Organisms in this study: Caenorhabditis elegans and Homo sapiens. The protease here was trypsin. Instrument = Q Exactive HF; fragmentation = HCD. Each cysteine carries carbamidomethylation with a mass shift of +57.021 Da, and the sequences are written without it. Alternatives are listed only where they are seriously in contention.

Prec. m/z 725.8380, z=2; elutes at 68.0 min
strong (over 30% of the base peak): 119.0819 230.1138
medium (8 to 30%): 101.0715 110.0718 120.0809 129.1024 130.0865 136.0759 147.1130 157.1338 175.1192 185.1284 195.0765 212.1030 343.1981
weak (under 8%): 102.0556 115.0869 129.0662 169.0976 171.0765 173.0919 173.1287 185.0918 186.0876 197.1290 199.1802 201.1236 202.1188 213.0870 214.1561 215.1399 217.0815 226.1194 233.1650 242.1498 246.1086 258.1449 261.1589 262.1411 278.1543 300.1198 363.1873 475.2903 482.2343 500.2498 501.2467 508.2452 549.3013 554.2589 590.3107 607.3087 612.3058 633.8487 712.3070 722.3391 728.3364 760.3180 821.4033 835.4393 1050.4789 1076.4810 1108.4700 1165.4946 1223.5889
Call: IATDNDVDVETMK - 90%
Modifications: none; Elemental formula: C59H99N15O25S; Calculated monoisotopic mass: 1449.6657 Da; Error: -2.9 ppm; Cleavages seen: 9 of 12; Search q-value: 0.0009; Precursor neutral mass: 1449.661 Da
Peak annotations: 102.0556 -> E immonium | 129.1024 -> y1-18 | 130.0865 -> y1-17 | 147.1130 -> y1 | 157.1338 -> a2 | 185.1284 -> b2 | 278.1543 -> y2 | 508.2452 -> y4 | 607.3087 -> y5 | 712.3070 -> b7-17 | 722.3391 -> y6 | 821.4033 -> y7 | 1050.4789 -> y9 | 1165.4946 -> y10